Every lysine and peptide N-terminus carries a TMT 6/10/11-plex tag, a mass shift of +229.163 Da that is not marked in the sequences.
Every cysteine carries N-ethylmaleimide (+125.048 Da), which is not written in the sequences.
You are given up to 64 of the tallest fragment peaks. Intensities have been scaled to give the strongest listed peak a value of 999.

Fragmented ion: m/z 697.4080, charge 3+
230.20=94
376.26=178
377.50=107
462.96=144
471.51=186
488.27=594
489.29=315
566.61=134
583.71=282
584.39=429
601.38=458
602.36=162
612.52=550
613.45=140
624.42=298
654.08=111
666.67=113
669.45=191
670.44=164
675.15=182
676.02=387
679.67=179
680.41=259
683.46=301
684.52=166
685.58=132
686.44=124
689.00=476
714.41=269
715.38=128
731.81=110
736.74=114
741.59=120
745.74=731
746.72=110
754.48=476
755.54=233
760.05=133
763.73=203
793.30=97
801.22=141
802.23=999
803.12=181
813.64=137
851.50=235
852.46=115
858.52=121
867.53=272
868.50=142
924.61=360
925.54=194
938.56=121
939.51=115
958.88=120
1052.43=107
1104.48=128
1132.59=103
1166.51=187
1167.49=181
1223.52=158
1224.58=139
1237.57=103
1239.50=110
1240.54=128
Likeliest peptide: LAVVAALGPMSHLLPSER (confidence 0.99)
Modified residues: only the fixed ones
Formula: C91[13C]4H161N24[15N]O25S
Precursor error: +4.8 ppm
Intensity explained: 56%
Bonds covered: 10 of 17
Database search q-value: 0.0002
Species: Mus musculus
Precursor neutral mass: 2089.202 Da
Order taken from the database: L1-A5, P9-M10, P15-E17
Fragment ions:
b(14)++: 802.23
b(13)++: 745.74
y(4)+: 488.27
y(11)++ or b(4)+: 612.52
b(12)++: 689.00
b(6)+: 754.48
y(5)+: 601.38
b(8)+: 924.61
b(5)+: 683.46
y(10)++ or y(17)+++: 583.71
b(7)+: 867.53
y(6)+: 714.41
y(7)+: 851.50
b(6)+ isotope: 755.54
b(8)+ isotope: 925.54
y(10)+: 1166.51
b(5)+ isotope: 684.52
y(5)+ isotope: 602.36
y(11)+: 1223.52
b(7)+ isotope: 868.50
y(11)+ isotope: 1224.58
y(6)+ isotope: 715.38
y(8)+: 938.56
b(17)++: 958.88
y(7)+ isotope: 852.46

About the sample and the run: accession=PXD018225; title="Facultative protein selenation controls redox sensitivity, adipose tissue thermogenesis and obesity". Taxonomy: Mus musculus. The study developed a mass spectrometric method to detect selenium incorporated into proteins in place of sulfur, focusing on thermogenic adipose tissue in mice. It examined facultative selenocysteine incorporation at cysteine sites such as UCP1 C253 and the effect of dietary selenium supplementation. The proteins underwent trypsin digestion. How were the spectra acquired? On LTQ Orbitrap Velos, using CID. Expect fragment mass errors of up to 0.5 m/z.